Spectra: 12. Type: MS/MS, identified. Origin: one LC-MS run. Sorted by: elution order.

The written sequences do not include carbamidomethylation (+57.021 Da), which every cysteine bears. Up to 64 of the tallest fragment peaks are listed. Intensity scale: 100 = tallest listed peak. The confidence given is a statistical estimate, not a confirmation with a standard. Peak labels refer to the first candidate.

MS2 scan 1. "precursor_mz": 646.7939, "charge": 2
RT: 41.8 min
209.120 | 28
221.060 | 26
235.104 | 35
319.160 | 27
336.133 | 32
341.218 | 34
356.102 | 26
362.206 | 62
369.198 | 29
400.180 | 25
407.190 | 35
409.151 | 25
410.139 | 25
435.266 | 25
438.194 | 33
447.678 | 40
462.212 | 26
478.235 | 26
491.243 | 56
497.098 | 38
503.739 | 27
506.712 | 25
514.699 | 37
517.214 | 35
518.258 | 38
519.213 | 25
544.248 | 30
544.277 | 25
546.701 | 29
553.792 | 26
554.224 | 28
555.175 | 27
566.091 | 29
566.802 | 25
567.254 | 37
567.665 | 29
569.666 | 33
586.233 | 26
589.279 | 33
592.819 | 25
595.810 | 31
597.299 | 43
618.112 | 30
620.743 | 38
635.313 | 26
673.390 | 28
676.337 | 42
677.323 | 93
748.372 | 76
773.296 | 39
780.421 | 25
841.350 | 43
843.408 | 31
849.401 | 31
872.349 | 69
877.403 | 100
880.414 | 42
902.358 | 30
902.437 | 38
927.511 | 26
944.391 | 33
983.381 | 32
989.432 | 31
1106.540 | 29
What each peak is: 362.206 is y_3, 491.243 is y_4, 589.279 is y_10(2+), 677.323 is y_5, 748.372 is y_6, 877.403 is y_7
Assignment: DATQEAWESQK
How sure: 99%
Other contenders: n/a

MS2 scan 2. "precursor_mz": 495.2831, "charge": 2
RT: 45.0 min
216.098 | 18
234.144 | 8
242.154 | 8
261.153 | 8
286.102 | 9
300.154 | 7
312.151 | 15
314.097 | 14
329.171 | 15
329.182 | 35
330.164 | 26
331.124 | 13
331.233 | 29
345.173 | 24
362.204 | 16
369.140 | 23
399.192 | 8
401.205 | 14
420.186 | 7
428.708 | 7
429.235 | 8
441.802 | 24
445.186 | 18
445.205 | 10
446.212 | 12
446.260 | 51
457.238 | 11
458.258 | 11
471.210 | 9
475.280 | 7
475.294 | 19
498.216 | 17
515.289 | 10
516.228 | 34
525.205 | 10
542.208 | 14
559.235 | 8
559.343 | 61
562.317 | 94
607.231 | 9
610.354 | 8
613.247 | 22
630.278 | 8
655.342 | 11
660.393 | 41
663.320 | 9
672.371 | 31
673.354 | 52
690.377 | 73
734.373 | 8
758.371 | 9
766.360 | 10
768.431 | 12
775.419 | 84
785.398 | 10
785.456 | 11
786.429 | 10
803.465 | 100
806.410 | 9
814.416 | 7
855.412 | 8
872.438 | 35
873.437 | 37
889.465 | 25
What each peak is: 234.144 is y_2, 329.182 is LQS internal, 345.173 is y_3-17, 362.204 is y_3, 457.238 is QSIQ internal, 458.258 is y_4-17, 475.294 is y_4, 515.289 is b_5, 562.317 is y_5, 610.354 is b_6-18, 672.371 is y_6-18, 673.354 is y_6-17, 690.377 is y_6, 785.456 is y_7-18, 786.429 is y_7-17, 803.465 is y_7
Assignment: SVLQSIQSK
How sure: 99%
Other contenders: n/a
Likely interfering peptide: TNDTLDAIK, 2+, precursor 495.76. Ions: 216.098 is b_2, 331.124 is b_3, 331.233 is y_3, 446.260 is y_4, 559.343 is y_5, 660.393 is y_6, 775.419 is y_7, 889.465 is y_8

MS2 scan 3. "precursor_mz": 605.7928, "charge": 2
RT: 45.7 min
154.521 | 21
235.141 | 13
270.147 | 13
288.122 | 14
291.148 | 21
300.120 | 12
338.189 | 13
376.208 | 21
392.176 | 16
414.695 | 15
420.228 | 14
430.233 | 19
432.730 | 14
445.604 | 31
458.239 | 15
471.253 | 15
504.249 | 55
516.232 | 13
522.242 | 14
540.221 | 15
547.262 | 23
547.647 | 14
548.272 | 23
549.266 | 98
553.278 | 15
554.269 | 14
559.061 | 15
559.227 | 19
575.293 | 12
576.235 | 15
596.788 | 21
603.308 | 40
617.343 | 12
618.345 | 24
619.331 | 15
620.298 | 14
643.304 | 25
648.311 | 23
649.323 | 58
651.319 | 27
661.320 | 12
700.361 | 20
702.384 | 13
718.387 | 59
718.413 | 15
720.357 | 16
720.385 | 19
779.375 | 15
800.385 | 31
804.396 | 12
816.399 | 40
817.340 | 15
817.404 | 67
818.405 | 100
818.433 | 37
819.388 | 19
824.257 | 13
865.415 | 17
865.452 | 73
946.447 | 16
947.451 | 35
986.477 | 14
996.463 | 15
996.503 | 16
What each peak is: 504.249 is y_4, 576.235 is b_5-18, 596.788 is prec-18(2+), 617.343 is y_5, 700.361 is y_6-18, 718.387 is y_6, 865.452 is y_7
Assignment: ESEFTLQSNR
How sure: 90%
Other contenders: n/a
Likely interfering peptide: YVEPATPMSGR, 2+, precursor 604.29. Ions: 547.262 is y_5, 648.311 is y_6, 661.320 is b_6, 816.399 is y_8

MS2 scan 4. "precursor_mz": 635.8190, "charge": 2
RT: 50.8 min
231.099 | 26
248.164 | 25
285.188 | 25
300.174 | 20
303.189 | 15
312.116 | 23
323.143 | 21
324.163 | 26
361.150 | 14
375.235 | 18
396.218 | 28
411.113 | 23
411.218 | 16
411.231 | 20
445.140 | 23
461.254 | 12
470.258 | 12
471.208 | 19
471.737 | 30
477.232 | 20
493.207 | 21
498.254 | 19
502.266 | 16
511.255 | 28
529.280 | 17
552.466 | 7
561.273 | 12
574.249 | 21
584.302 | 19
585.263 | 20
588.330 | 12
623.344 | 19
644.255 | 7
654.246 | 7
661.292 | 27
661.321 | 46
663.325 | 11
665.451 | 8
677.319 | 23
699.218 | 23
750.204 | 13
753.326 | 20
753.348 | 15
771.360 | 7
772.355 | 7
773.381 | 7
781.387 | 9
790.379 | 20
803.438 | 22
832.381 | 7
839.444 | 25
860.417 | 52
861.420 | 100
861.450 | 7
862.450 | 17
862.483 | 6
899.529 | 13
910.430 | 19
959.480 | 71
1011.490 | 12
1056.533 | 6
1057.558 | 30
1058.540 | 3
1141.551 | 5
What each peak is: 248.164 is y_2, 411.218 is b_4, 471.737 is y_8-17(2+), 498.254 is y_4, 661.321 is y_5, 771.360 is y_6-18, 772.355 is y_6-17, 773.381 is b_7, 860.417 is b_8, 959.480 is y_8, 1056.533 is y_9
Assignment: VDPVAQYSYTK
How sure: 99%
Other contenders: n/a

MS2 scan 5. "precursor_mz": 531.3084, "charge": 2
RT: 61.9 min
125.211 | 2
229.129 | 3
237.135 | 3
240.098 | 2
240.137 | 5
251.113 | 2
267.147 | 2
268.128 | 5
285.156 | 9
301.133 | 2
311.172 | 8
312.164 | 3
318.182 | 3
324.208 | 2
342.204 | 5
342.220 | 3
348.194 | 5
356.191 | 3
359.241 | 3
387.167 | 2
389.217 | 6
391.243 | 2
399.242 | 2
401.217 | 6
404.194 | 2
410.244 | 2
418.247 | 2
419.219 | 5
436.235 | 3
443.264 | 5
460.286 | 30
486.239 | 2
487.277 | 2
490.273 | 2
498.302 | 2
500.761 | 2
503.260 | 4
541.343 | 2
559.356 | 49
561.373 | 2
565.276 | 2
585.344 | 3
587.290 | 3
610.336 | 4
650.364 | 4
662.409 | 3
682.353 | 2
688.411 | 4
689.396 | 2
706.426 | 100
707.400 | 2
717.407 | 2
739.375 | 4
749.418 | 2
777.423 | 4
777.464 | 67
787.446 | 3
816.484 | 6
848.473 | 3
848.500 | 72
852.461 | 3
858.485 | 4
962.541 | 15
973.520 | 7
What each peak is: 229.129 is y_2-17, 267.147 is b_3-18, 268.128 is b_3-17, 285.156 is b_3, 318.182 is AFV internal, 348.194 is FVT internal, 356.191 is b_4, 359.241 is y_3, 389.217 is AAFV internal, 404.194 is NAAF internal, 443.264 is y_4-17, 460.286 is y_4, 486.239 is b_5-17, 503.260 is b_5, 541.343 is y_5-18, 559.356 is y_5, 688.411 is y_6-18, 689.396 is y_6-17, 706.426 is y_6, 777.464 is y_7, 848.500 is y_8, 962.541 is y_9
Assignment: VNAAFVTLAR
How sure: 99%
Other contenders: n/a

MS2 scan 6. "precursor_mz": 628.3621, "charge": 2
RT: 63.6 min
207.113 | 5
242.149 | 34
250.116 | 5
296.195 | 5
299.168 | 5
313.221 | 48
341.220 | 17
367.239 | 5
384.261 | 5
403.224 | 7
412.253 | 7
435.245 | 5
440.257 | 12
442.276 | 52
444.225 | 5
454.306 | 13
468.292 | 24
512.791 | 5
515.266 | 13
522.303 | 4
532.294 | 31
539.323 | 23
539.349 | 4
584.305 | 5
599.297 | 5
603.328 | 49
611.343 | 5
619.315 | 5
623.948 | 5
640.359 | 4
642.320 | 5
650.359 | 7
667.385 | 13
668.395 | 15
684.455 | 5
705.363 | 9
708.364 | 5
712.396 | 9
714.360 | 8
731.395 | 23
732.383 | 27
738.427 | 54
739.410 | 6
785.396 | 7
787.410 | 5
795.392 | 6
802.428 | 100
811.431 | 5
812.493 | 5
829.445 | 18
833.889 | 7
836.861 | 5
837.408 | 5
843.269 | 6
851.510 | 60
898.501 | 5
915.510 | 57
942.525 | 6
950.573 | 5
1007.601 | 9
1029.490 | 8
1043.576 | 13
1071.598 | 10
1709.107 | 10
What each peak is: 242.149 is b_3, 341.220 is b_4, 435.245 is y_3, 454.306 is b_5, 468.292 is y_4-64, 515.266 is y_4-17, 532.294 is y_4, 603.328 is y_5, 714.360 is y_6-17, 731.395 is y_6, 738.427 is y_7-64, 785.396 is y_7-17, 802.428 is y_7, 851.510 is y_8-64, 898.501 is y_8-17, 915.510 is y_8, 1007.601 is y_10-64, 1071.598 is y_10
Assignment: LAGVIAQAPM[Oxidation]LR
How sure: 99%
Other contenders: n/a

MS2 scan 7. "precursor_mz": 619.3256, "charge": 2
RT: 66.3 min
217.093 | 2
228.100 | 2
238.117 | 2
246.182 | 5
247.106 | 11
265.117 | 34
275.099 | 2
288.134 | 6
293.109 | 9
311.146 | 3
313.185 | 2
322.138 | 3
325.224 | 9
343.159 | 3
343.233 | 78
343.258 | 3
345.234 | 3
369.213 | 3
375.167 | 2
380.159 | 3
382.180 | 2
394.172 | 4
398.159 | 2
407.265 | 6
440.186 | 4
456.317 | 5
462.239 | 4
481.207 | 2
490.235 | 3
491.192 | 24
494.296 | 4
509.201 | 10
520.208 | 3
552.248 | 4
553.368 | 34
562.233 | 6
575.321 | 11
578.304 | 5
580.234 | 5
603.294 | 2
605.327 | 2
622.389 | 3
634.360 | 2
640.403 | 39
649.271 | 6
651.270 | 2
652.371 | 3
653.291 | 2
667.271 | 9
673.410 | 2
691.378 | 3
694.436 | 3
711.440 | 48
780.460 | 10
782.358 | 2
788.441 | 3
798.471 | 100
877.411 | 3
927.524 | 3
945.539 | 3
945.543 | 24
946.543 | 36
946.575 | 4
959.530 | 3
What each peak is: 246.182 is y_2, 265.117 is a_2, 275.099 is b_2-18, 325.224 is y_3-18, 343.159 is SASP internal, 343.233 is y_3, 369.213 is ASPI internal, 407.265 is PIPV internal, 440.186 is b_3, 456.317 is y_4, 509.201 is b_4-18, 553.368 is y_5, 580.234 is b_5-18, 622.389 is y_6-18, 640.403 is y_6, 667.271 is b_6-18, 711.440 is y_7, 780.460 is y_8-18, 798.471 is y_8, 877.411 is b_8-18, 927.524 is y_9-18, 945.539 is y_9
Assignment: EYFSASPIPVK
How sure: 99%
Other contenders: n/a

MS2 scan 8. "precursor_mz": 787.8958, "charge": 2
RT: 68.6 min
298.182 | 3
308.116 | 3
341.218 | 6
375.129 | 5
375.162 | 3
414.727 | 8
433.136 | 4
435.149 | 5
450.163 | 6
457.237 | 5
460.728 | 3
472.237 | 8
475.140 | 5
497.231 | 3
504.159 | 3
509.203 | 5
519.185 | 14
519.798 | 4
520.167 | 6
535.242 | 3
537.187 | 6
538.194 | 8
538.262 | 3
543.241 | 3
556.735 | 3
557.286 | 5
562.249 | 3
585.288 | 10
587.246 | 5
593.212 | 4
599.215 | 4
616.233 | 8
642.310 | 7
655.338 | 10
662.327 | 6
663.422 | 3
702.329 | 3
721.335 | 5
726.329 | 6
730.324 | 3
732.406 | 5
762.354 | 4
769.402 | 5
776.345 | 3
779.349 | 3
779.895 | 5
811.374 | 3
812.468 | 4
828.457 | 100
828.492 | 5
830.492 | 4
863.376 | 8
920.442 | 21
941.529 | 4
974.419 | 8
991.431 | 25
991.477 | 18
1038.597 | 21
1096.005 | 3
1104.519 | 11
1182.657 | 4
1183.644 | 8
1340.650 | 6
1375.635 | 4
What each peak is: 375.129 is b_3-18, 414.727 is y_8(2+), 433.136 is b_4-17, 450.163 is b_4, 457.237 is y_4-17, 519.185 is b_5-18, 519.798 is y_10(2+), 520.167 is b_5-17, 537.187 is b_5, 616.233 is b_6-18, 828.457 is y_8, 941.529 is y_9, 1038.597 is y_10, 1182.657 is y_12
Assignment: DNYGSPIPGTVIADR
How sure: 90%
Other contenders: n/a

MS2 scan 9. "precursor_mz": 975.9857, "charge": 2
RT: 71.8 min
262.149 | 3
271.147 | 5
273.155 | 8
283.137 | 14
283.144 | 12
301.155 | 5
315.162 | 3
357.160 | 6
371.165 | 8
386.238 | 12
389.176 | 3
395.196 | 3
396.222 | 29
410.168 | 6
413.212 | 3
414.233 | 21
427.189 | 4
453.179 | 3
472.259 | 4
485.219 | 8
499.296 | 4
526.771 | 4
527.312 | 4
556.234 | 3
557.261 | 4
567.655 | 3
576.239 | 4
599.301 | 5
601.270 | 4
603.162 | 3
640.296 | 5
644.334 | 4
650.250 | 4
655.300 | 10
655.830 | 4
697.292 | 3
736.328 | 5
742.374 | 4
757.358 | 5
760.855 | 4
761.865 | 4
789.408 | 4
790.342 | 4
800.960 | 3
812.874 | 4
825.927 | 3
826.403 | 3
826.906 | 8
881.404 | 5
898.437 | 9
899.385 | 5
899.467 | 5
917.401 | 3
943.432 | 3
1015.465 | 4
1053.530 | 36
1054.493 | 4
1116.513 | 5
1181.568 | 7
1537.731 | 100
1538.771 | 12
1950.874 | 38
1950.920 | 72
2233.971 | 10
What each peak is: 262.149 is y_2, 273.155 is a_4, 283.137 is b_4-18, 301.155 is b_4, 357.160 is PMQ internal, 386.238 is a_5, 396.222 is b_5-18, 414.233 is b_5, 485.219 is PMQQ internal, 655.300 is y_5, 760.855 is y_13-17(2+), 825.927 is y_14(2+), 881.404 is b_9-17, 898.437 is b_9, 1053.530 is y_9, 1181.568 is y_10, 1537.731 is y_13
Assignment: GGSVLPMQQPSLTTYESR
How sure: 90%
Other contenders: n/a

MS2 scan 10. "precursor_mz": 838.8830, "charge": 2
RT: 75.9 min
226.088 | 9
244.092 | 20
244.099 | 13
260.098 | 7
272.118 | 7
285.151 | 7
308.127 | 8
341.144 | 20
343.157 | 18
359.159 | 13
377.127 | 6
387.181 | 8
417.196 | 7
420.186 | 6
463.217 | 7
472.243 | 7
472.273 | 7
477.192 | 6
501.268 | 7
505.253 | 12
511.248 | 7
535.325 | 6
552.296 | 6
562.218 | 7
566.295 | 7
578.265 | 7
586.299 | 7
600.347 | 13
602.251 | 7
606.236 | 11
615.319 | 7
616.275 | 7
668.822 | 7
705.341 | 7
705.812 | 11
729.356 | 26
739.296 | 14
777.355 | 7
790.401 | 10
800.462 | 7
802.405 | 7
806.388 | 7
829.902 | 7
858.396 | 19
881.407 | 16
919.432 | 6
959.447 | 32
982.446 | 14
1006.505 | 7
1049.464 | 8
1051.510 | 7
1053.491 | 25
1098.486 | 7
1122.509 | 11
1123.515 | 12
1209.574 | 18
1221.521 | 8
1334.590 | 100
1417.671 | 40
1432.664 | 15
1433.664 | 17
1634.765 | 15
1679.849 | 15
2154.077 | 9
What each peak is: 244.092 is b_2, 343.157 is b_3, 566.295 is y_4, 606.236 is PDYTE internal, 729.356 is y_5, 858.396 is y_6, 959.447 is y_7, 1122.509 is y_8, 1123.515 is y_8 M+1, 1334.590 is y_10, 1433.664 is y_11
Assignment: ENVPDYTEYYDRL
How sure: 90%
Other contenders: n/a

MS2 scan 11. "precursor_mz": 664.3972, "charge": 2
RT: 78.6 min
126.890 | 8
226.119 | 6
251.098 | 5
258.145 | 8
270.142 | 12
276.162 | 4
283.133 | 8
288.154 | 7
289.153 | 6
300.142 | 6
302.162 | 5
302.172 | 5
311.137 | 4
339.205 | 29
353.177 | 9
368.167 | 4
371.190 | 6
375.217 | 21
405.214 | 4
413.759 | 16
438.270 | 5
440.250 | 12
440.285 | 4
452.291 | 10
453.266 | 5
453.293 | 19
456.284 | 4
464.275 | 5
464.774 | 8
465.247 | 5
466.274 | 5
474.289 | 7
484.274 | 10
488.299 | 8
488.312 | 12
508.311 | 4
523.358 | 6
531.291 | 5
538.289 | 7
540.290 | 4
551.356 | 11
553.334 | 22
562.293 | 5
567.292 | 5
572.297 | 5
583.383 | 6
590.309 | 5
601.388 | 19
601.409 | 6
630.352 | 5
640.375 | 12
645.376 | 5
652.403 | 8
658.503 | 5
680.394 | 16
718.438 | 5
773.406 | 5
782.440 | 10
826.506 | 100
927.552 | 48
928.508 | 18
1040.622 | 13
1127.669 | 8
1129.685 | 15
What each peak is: 226.119 is PQ internal, 258.145 is y_2-18, 270.142 is b_3-18, 288.154 is b_3, 302.172 is SLT internal, 375.217 is y_3, 413.759 is y_7(2+), 440.250 is LTPQ internal, 464.275 is y_8(2+), 484.274 is b_5-18, 488.312 is y_4, 551.356 is PQILV internal, 583.383 is y_5-18, 601.388 is y_5, 680.394 is PQILVE internal, 826.506 is y_7, 927.552 is y_8, 1040.622 is y_9, 1127.669 is y_10
Assignment: SLSLTPQILVEK
How sure: 99%
Other contenders: n/a

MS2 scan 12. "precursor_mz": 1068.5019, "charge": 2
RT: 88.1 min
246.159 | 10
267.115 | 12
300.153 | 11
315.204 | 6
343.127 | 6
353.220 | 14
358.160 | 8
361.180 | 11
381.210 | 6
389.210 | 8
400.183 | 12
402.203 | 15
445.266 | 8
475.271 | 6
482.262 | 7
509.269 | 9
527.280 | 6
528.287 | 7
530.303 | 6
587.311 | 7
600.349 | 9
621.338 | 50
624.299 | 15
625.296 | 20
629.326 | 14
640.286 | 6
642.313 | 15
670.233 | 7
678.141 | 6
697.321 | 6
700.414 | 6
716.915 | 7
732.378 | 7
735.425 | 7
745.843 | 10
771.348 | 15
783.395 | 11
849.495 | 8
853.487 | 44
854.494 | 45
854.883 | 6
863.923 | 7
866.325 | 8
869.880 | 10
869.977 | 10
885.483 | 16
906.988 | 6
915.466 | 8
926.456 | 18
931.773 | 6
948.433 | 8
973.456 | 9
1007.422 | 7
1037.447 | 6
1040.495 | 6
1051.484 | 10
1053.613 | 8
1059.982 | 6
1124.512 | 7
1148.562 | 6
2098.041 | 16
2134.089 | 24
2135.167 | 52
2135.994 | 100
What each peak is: 246.159 is y_2, 300.153 is b_3, 361.180 is y_3, 381.210 is b_4-18, 509.269 is b_5-18, 527.280 is b_5, 621.338 is y_5, 624.299 is b_6-18, 642.313 is b_6, 1059.982 is prec-17(2+), 2135.994 is prec
Assignment: EIGVQDIEECNDLFLDAR
How sure: 90%
Other contenders: n/a

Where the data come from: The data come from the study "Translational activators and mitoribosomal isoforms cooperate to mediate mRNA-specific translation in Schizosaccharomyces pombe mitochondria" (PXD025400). The sample was taken from Schizosaccharomyces pombe 927. The study identifies translational activators (Cbp7, Cbp8) and partners controlling Cytb and Cox1 synthesis in fission yeast mitochondria. cMyc-tagged Cbp7, Mrh5 and Ppr4 were immunoprecipitated from mitochondrial extracts, with an untagged wild type as control, and co-purifying proteins were identified by LC-MS/MS. Conditions of this sample: material: mitochondria; extract: anti-cMyc immunoprecipitate. enzyme=trypsin. MS used: timsTOF Pro.